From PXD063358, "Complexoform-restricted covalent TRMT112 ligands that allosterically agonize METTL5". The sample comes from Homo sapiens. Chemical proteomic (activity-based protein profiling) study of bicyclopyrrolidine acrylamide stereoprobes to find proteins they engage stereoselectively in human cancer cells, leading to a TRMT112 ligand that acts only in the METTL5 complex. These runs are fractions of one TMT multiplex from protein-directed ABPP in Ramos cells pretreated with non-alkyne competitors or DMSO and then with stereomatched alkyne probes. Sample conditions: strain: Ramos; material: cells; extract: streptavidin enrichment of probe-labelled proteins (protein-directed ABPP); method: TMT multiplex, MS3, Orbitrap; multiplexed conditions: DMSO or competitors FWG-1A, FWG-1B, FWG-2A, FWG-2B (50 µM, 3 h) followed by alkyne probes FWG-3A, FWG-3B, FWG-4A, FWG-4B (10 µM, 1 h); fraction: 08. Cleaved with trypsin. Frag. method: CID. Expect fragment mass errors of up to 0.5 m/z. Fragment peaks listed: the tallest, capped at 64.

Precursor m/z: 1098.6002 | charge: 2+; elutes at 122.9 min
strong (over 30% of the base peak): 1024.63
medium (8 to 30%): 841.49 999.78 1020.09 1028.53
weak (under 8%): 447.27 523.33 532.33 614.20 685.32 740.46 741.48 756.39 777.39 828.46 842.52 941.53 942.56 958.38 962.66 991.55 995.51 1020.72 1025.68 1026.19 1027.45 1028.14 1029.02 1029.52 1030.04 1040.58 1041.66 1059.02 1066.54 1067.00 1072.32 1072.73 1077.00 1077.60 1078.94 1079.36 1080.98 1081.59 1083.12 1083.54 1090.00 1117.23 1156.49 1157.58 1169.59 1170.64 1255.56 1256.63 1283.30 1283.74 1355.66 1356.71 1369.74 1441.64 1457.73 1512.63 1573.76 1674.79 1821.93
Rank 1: (+304.21)-AFTGFIVEADTPGIQIGR
Confidence in the match: probable
Mods: a TMTpro tag on the N-terminus; Monoisotopic mass: 2195.1911 Da; Intensity explained: 11%; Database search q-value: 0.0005; From protein: Medium-chain specific acyl-CoA dehydrogenase, mitochondrial (ACADM, P11310); Protein positions: 218-235; Neutral mass: 2195.186 Da
Annotated peaks: 841.49 y_8, 842.52 y_8 13C, 1355.66 b_10, 740.46 y_7, 828.46 b_5, 1156.49 y_11, 1040.58 b_7, 1157.58 y_11 13C, 741.48 y_7 13C